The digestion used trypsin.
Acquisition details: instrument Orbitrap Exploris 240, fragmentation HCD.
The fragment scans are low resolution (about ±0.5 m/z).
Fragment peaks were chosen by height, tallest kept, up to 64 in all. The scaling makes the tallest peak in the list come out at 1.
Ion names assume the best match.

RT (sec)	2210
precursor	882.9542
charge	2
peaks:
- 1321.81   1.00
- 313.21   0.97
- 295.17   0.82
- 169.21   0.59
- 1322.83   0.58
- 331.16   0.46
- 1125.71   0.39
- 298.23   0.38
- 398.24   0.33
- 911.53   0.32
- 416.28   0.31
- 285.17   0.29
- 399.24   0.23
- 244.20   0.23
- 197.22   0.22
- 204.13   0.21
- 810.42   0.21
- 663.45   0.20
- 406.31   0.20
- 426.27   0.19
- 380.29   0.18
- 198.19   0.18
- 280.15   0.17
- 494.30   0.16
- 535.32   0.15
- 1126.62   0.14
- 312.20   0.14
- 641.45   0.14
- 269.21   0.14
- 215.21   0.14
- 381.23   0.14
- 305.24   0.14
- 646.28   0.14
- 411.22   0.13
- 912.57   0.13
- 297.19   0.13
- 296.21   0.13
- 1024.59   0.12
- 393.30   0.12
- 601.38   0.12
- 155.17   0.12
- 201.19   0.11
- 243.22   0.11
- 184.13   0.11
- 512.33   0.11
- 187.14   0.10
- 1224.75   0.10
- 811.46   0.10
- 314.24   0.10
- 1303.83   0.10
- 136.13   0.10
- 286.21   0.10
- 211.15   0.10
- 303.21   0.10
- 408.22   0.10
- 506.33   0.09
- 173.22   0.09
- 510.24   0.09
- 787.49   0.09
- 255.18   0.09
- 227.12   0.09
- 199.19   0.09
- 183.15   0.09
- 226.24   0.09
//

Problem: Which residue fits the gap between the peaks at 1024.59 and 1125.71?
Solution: Delta = 101.12; match: threonine (T) (residue mass 101.05).

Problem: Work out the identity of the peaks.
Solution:
204.13 → y2 +GK
305.24 → y3 +T
406.31 → y4 +T
535.32 → y5 +E
663.45 → y6 +Q
810.42 → y7 +F
911.53 → y8 +T
1024.59 → y9 +L
1125.71 → y10 +T
1224.75 → y11 +V
1321.81 → y12 +P
187.14 → b2 +EG
244.20 → b3 +G
331.16 → b4 +S
169.21 → b2-H2O
226.24 → b3-H2O
313.21 → b4-H2O
426.27 → b5-H2O
303.21 → a4
416.28 → a5
811.46 → y7 13C
912.57 → y8 13C
1126.62 → y10 13C
1322.83 → y12 13C

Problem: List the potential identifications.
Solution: EGGSIPVTLTFQETTGK
Match confidence: firm

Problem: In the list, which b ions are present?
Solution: b2, b3 and b4.

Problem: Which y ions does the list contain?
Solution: y2, y3, y4, y5, y6, y7, y8, y9, y10, y11 and y12.